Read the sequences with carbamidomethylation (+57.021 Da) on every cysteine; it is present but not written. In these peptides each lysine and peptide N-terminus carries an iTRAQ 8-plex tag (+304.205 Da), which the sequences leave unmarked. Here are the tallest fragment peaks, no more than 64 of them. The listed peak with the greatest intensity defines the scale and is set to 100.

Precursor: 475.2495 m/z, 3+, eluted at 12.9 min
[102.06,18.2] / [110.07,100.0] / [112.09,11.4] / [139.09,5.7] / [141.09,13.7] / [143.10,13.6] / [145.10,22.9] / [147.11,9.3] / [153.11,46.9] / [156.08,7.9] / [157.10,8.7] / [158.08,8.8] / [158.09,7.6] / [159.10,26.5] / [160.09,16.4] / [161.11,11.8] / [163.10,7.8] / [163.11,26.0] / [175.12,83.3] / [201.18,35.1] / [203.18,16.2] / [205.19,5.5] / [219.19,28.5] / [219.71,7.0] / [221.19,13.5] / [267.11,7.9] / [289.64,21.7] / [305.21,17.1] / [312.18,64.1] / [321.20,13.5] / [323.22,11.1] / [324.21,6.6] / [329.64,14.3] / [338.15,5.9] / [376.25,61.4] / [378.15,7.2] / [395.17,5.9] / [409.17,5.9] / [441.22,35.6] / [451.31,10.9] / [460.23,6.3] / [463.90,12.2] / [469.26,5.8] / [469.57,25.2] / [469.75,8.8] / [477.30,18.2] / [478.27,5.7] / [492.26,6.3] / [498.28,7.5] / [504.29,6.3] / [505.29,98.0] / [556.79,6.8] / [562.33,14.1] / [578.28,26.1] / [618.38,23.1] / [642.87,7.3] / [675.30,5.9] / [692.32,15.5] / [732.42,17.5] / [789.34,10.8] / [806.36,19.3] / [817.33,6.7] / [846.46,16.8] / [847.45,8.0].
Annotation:
102.06: Imm-E
110.07: Imm-H
112.09: Imm-R-NH3
158.09: y1-NH3
175.12: y1
267.11: internal-HE
289.64: y4(2+)
312.18: y2
338.15: y5-NH3(2+)
376.25: b1
395.17: y6-NH3(2+)
441.22: y3
460.23: y7(2+)
469.57: precursor-NH3(3+)
477.30: a2
492.26: b6(2+)
505.29: b2
556.79: b7(2+)
578.28: y4
618.38: b3
675.30: y5-NH3
692.32: y5
732.42: b4
789.34: y6-NH3
806.36: y6
846.46: b5
Candidates: {"AEINNHEHR": "99%"}
Modified residues: only the fixed ones
Formula: C52[13C]7H94N21[15N]O19
Calculated monoisotopic mass: 1422.7271 Da
Intensity explained: 59%
Bond coverage: 8 of 8
Protein match: Spectrin alpha chain (C7M84_018870, A0A3R7LUE4)
Residues: 835-843
Specificity: one end was not made by the enzyme

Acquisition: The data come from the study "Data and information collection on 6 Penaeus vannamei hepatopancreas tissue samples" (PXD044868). Taxon: Penaeus vannamei. Experimental condition: material: hepatopancreas; treatment: white spot syndrome virus infection; time: 12 h post infection. Peptides were produced with trypsin as the protease. Instrument: Q Exactive HF.